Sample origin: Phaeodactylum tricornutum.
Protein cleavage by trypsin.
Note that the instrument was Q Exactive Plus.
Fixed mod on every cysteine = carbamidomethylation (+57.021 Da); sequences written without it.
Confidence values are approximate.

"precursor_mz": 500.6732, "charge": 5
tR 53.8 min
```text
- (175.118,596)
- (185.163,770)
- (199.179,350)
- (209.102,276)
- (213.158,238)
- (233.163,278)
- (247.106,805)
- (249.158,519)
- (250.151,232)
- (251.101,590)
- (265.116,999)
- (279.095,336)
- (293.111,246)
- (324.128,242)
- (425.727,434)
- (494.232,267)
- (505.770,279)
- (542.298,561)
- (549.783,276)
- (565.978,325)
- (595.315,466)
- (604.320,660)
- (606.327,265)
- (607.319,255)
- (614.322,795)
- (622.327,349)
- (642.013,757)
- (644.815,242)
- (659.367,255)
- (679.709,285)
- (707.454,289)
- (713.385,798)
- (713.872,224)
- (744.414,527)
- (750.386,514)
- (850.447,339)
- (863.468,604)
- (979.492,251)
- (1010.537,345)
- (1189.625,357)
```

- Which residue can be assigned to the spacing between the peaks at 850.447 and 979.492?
  The match is glutamate (E): gap 129.045, residue mass 129.043.

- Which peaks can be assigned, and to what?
  175.118 [y1], 250.151 [y4++], 614.322 [y5], 713.385 [y6], 850.447 [y7], 425.727 [y7++], 979.492 [y8], 1189.625 [y10], 595.315 [y10++], 659.367 [y11++], 744.414 [y13++], 542.298 [y14+++], 565.978 [y15+++], 604.320 [y16+++], 642.013 [y17+++], 679.709 [y18+++], 1010.537 [y18-NH3++], 209.102 [internal AH], 265.116 [internal EY-CO], 293.111 [internal EY], 324.128 [internal DAH]

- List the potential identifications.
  {"GIEYLLDAHGIKPIEHVDPLNR": "99%"}

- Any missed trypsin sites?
  Zero missed sites.

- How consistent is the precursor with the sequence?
  The calculated value is m/z 500.6729, and the resulting error is +0.6 ppm.